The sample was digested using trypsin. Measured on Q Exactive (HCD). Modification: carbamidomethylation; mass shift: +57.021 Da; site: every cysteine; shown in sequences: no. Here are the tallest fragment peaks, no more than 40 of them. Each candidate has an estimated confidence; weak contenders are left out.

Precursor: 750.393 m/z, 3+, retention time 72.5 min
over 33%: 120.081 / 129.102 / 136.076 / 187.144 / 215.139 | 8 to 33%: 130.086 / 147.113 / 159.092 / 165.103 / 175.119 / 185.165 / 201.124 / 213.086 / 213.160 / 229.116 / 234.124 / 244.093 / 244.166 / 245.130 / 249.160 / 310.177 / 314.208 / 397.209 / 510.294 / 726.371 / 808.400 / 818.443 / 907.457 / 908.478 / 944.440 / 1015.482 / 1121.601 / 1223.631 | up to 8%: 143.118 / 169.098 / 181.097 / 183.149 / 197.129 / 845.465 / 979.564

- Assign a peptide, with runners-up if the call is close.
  {"TLVLVTHDQNIASMTDISYK": "90%"}

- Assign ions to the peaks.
  129.102 y1-H2O+; 130.086 y1-NH3+; 136.076 imm. Y; 147.113 y1+; 185.165 internal LV-CO; 187.144 a2+; 197.129 b2-H2O+; 201.124 internal VT; 213.160 internal LV; 215.139 b2+; 244.093 internal DQ; 310.177 y2+; 314.208 b3+; 397.209 y3+; 510.294 y4+; 726.371 y6+; 944.440 y8+; 1015.482 y9+; 1121.601 b10+

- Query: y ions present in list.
  y1, y2, y3, y4, y6, y8 and y9.